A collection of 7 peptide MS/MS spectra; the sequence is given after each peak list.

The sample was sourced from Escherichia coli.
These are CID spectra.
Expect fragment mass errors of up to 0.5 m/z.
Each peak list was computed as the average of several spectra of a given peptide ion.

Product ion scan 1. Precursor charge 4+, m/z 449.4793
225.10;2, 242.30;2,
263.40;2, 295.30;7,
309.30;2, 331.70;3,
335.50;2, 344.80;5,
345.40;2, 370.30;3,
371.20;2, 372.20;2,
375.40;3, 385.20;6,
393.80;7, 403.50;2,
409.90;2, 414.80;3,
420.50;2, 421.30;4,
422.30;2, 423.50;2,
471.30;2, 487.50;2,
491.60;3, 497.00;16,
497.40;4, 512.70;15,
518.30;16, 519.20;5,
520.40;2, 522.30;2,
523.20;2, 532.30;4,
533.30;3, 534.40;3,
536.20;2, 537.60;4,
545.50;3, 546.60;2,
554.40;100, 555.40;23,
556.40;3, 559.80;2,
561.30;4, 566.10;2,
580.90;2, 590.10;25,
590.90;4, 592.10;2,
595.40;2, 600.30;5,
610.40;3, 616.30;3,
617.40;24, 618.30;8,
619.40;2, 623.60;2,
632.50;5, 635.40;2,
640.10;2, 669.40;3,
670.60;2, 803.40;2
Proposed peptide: LQEM[Oxidation]VADVSHHFPLR (prob. 0.99)
Fragment assignments:
y3: 385.20
y8(2+): 497.00
y13-18(3+): 512.70
b4: 518.30
b4 isotope: 519.20
y4: 532.30
y9(2+): 554.40
y10(2+): 590.10
b5: 617.40
b5 isotope: 618.30
y5: 669.40
b7: 803.40

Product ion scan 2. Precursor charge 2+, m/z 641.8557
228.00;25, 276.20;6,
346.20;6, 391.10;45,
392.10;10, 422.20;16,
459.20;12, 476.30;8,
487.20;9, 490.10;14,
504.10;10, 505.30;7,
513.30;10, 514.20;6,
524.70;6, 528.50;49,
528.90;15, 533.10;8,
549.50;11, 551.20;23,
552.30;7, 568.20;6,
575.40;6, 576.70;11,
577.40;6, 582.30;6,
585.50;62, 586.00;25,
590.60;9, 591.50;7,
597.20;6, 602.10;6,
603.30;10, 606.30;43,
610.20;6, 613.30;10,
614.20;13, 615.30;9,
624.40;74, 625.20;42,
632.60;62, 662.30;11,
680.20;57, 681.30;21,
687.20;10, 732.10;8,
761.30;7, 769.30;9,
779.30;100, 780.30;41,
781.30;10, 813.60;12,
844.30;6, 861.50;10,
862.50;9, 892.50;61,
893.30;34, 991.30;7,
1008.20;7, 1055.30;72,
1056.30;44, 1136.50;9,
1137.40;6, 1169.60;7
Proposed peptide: INYLVEEFKK (prob. 0.99)
Fragment assignments:
b2: 228.00
b3: 391.10
b3 isotope: 392.10
y3: 422.20
a4: 476.30
b4-17: 487.20
b4: 504.10
y8(2+): 528.50
y4-18: 533.10
y4: 551.20
y4 isotope: 552.30
y9(2+): 585.50
b5: 603.30
precursor-18(2+): 632.60
y5-18: 662.30
y5: 680.20
y5 isotope: 681.30
y6-18: 761.30
y6: 779.30
y6 isotope: 780.30
b7-17: 844.30
y7: 892.50
b8-17: 991.30
y8: 1055.30
y8 isotope: 1056.30
b9: 1136.50
b9 isotope: 1137.40
y9: 1169.60

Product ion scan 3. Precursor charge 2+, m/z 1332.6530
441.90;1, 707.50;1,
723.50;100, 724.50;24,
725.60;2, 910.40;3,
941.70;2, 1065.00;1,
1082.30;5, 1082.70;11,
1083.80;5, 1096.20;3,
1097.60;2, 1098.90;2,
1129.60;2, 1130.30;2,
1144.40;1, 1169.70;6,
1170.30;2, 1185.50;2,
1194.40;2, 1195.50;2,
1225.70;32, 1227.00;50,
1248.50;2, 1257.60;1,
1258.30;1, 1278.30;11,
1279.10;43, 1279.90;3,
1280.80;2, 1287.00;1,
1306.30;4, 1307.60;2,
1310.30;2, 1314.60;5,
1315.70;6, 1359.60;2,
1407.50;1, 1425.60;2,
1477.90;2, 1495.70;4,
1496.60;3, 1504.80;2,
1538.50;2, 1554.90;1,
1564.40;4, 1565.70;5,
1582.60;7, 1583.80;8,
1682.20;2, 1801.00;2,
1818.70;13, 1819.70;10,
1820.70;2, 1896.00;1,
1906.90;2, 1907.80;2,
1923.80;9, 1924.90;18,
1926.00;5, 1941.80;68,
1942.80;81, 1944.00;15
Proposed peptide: IYIQNVDHC[Carbamidomethyl]NTHSPFDPAIAPVR (prob. 0.90)
Fragment assignments:
y7: 723.50
y7 isotope: 724.50
y16(2+): 910.40
y10: 1082.70
y10 isotope: 1083.80
y11: 1169.70
y21(2+): 1194.40
b12: 1495.70
b12 isotope: 1496.60
b13-17: 1565.70
b13: 1582.60
y16: 1818.70
y16 isotope: 1819.70
b16-18: 1923.80
b16-17: 1924.90
b16-17 isotope: 1926.00
b16: 1941.80
b16 isotope: 1942.80

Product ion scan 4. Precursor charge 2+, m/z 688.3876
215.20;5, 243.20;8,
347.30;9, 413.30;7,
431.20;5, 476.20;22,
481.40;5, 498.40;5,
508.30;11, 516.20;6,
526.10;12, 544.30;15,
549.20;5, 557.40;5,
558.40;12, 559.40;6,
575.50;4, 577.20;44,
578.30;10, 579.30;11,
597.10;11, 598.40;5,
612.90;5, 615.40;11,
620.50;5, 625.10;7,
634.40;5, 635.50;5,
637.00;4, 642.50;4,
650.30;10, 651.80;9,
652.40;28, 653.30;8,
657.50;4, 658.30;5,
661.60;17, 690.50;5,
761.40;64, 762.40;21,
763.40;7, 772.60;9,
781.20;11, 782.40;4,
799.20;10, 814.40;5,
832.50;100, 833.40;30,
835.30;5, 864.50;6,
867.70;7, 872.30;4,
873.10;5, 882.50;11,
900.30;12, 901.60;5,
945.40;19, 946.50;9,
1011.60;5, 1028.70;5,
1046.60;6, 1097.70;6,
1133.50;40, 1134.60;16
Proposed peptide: LESTLAAITESLK (prob. 0.99)
Fragment assignments:
a2: 215.20
y3: 347.30
b4-18: 413.30
b4: 431.20
y4: 476.20
a5: 516.20
b5-18: 526.10
b5: 544.30
y11-18(2+): 558.40
y5: 577.20
y5 isotope: 578.30
b6-18: 597.10
b6: 615.40
a7: 658.30
y6: 690.50
y7: 761.40
y7 isotope: 762.40
b8: 799.20
y8-18: 814.40
y8: 832.50
y8 isotope: 833.40
b9-18: 882.50
b9: 900.30
y9: 945.40
y9 isotope: 946.50
y10: 1046.60
y11: 1133.50
y11 isotope: 1134.60

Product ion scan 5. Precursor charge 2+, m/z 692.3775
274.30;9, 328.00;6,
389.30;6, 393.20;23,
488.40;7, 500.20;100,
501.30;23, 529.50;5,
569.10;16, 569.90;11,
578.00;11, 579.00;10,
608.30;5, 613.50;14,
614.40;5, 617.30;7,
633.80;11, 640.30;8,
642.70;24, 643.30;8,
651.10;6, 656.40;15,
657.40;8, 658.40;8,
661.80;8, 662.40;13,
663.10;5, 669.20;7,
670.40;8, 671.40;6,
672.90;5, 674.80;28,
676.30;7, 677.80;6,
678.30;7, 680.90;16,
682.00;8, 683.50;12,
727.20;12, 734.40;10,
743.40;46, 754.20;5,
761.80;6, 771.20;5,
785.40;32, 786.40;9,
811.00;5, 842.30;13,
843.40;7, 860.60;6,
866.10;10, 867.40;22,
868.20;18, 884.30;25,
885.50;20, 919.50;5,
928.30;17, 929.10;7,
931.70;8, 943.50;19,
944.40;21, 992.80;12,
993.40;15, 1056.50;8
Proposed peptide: IDVLTDNLPEVR (prob. 0.99)
Fragment assignments:
y2: 274.30
b3: 328.00
y4: 500.20
y4 isotope: 501.30
y5: 613.50
y5 isotope: 614.40
precursor-18(2+): 683.50
y6: 727.20
b7-17: 754.20
b7: 771.20
y7: 842.30
y7 isotope: 843.40
b8-17: 867.40
b8: 884.30
y8: 943.50
y9: 1056.50

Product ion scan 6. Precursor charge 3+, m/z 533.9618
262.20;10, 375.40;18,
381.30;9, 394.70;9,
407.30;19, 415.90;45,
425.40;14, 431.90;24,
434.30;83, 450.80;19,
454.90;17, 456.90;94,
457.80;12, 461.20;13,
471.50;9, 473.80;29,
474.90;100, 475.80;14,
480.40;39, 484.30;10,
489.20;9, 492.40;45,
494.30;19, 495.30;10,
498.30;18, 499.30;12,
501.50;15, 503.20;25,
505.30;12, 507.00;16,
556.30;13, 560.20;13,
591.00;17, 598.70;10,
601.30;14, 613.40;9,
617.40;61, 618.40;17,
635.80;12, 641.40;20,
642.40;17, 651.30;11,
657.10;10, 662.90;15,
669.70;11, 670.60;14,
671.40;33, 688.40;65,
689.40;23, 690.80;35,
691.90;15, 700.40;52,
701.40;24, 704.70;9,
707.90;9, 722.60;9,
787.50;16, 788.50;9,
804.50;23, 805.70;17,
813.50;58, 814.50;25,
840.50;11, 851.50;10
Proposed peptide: MQMPLVLVANQSLR (prob. 0.99)
Fragment assignments:
y3: 375.40
b7(2+): 407.30
y8(2+): 450.80
b8(2+): 456.90
b9(2+): 492.40
b5: 601.30
b11(2+): 613.40
y5: 617.40
y5 isotope: 618.40
b12(2+): 657.10
y6: 688.40
y6 isotope: 689.40
b6: 700.40
b6 isotope: 701.40
y7: 787.50
y7 isotope: 788.50
b7: 813.50
b7 isotope: 814.50

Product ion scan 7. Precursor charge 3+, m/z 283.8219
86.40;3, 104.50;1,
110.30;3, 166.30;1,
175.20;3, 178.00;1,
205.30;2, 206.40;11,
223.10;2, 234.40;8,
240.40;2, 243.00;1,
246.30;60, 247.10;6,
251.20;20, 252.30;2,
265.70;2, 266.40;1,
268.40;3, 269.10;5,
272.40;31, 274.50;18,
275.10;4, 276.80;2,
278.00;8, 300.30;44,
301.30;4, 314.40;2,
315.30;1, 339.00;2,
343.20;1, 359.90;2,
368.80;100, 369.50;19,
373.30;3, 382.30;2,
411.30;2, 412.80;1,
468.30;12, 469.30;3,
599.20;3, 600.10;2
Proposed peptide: LHMGHVR (prob. 0.99)
Fragment assignments:
y1: 175.20
y3(2+): 206.40
a2: 223.10
y6(3+): 246.30
b2: 251.20
y5(2+): 300.30
y6(2+): 368.80
y4: 468.30
y4 isotope: 469.30
y5: 599.20
y5 isotope: 600.10